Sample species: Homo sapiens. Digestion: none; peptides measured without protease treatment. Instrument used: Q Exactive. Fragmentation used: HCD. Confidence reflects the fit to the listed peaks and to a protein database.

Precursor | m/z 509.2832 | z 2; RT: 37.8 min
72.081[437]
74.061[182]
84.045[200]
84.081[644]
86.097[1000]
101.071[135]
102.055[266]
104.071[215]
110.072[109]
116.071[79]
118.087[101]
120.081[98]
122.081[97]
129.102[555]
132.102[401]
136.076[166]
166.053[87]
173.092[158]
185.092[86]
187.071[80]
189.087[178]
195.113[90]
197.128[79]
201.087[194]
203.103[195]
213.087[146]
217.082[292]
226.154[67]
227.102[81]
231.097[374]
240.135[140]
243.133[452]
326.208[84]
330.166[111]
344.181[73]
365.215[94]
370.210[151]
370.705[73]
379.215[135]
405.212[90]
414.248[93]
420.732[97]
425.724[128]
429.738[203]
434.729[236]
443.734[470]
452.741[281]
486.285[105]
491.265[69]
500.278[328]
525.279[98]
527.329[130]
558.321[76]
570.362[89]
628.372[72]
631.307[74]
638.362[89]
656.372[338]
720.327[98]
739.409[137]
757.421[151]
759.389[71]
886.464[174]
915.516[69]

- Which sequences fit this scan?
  {"REKIETEL": "90%", "KERLTEEL": "5%"}
The evidence is split between these peptides.

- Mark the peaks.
  74.061 imm T; 84.045 imm E-H2O; 84.081 imm K-NH3; 86.097 imm L/I; 102.055 imm E; 132.102 y1; 243.133 y2-H2O; 344.181 y3-H2O; 370.210 b6-H2O^2; 370.705 b6-NH3^2; 379.215 b6^2; 414.248 b3; 434.729 b7-H2O^2; 443.734 b7^2; 500.278 precursor-H2O^2; 527.329 b4; 638.362 b5-H2O; 656.372 b5; 739.409 b6-H2O; 757.421 b6; 886.464 b7

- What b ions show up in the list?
  b3, b4, b5, b6 and b7.